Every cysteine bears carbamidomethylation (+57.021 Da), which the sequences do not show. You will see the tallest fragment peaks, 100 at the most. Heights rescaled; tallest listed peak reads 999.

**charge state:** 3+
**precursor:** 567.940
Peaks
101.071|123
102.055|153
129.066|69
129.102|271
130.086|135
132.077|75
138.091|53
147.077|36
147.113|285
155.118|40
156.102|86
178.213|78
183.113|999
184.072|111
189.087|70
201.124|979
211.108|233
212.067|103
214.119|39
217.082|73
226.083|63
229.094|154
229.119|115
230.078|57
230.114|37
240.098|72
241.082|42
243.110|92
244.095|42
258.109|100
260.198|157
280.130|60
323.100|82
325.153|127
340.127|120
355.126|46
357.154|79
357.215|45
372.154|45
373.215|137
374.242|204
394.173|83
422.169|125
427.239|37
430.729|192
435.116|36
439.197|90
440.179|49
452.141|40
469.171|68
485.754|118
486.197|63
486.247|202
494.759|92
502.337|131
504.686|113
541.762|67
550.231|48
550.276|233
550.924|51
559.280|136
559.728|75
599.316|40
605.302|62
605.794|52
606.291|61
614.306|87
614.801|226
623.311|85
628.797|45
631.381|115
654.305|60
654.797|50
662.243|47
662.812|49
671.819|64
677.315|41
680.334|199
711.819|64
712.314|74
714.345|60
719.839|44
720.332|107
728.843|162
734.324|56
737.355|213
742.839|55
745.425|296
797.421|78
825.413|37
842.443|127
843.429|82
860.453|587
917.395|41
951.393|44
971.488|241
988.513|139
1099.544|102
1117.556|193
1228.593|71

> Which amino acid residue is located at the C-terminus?
K, that is, lysine.

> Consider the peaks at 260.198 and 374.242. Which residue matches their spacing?
The residue mass of asparagine (N) is 114.043, which matches the gap of 114.044.

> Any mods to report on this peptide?
Yes. On the peptide: deamidation on N8.

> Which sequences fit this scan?
EVNNQEQN(deam)NEKNLK
Match probability: 98%
Lower-ranked matches: none found

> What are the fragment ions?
{"immonium Q": 101.071, "a1": 102.055, "y1-H2O": 129.102, "y1-NH3": 130.086, "y1": 147.113, "a2": 201.124, "b2-H2O": 211.108, "int VN": 214.119, "int NN": 229.094, "b2": 229.119, "int N(deam)N": 230.078, "int QE-CO": 230.114, "int QE-H2O": 240.098, "int NQ": 243.110, "int QN(deam)": 244.095, "int QE": 258.109, "y2": 260.198, "b3-H2O": 325.153, "int NNQ": 357.154, "y3-NH3": 357.215, "int NQE": 372.154, "y6(2+)": 373.215, "y3": 374.242, "y7(2+)": 430.729, "b4-H2O": 439.197, "b4-NH3": 440.179, "y8-H2O(2+)": 485.754, "int NNQE": 486.197, "y8-NH3(2+)": 486.247, "y8(2+)": 494.759, "y4": 502.337, "y9-H2O(2+)": 550.276, "y9(2+)": 559.280, "y10-H2O(2+)": 614.306, "y10-NH3(2+)": 614.801, "y10(2+)": 623.311, "y5": 631.381, "y11-NH3(2+)": 671.819, "y11(2+)": 680.334, "y12-NH3(2+)": 728.843, "y12(2+)": 737.355, "y6": 745.425, "y7-H2O": 842.443, "y7-NH3": 843.429, "y7": 860.453, "y8-NH3": 971.488, "y8": 988.513, "y9-H2O": 1099.544, "y9": 1117.556, "y10-NH3": 1228.593}

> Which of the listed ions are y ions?
y1, y2, y3, y4, y5, y6, y7, y8, y9, y10, y11 and y12.

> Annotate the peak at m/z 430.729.
The identity of the m/z 430.729 peak is y7(2+): the last 7 residues (NNEKNLK), charge 2+.

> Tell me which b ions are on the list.
b2.